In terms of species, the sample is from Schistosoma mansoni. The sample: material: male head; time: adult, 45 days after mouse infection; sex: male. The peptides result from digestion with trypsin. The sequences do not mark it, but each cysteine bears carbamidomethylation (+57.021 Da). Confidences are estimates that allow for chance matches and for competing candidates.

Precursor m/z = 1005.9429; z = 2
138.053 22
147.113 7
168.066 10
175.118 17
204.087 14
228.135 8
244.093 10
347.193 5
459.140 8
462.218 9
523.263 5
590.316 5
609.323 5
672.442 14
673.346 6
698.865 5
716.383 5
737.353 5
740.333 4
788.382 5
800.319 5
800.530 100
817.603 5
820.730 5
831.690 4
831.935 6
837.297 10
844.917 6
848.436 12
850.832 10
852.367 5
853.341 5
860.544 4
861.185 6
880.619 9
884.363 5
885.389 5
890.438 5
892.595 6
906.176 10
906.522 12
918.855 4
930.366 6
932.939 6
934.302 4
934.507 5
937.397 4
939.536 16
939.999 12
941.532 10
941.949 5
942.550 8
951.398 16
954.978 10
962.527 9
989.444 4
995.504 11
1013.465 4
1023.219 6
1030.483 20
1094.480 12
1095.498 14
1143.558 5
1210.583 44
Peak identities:
m/z 147.113: y1+
m/z 347.193: y3+
m/z 462.218: y4+
m/z 590.316: y5+
m/z 737.353: y6+
m/z 1094.480: y9+
m/z 228.135: b2+
m/z 788.382: y7-CH4SO+
m/z 1030.483: y9-CH4SO+
Proposed peptides:
  INEGM[Oxidation]DQINQDM[Oxidation]KDAEK (0.90)
Mods: oxidation on M5 and oxidation on M12 | Chemical formula: C79H131N23O34S2 | Explained intensity: 12% | Cleavages seen: 7 of 16 | Observed mass: 2009.871 Da